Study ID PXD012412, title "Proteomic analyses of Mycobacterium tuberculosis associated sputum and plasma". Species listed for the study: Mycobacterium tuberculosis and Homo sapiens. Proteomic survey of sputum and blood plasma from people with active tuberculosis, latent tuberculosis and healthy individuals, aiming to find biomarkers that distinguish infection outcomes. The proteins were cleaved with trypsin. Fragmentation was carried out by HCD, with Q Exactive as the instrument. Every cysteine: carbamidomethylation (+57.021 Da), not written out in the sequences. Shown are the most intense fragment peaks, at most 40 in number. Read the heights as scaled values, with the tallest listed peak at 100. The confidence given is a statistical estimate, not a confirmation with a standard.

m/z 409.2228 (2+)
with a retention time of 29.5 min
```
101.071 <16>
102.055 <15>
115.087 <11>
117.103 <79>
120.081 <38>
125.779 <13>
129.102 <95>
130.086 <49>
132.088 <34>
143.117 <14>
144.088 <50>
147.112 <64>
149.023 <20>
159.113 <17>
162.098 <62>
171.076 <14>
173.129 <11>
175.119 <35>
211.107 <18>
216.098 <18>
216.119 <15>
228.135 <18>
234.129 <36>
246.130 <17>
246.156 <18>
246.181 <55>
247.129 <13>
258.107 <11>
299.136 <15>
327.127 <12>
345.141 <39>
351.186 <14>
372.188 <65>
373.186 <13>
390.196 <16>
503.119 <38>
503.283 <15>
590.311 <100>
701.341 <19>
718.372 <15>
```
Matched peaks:
147.11,y_1 +K
246.18,y_2 +V
503.28,y_5 +GAE
590.31,y_6 +S
718.37,y_7 +Q
228.14,b_2 +VQ
372.19,b_4 +SG
129.10,y_1-H2O
130.09,y_1-NH3
701.34,y_7-NH3
211.11,b_2-NH3
216.10,internal SGA
258.11,internal GAE
345.14,internal SGAE
101.07,Imm-Q
102.06,Imm-E
Likeliest peptide: VQSGAEVK
Probability: 0.99
Runners-up: n/a
Modifications: none; Molecular formula: C34H60N10O13; Calculated mass: 816.4341 Da; Error: -3.8 ppm; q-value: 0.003; Measured neutral mass: 816.431 Da; Termini: one end was not made by the enzyme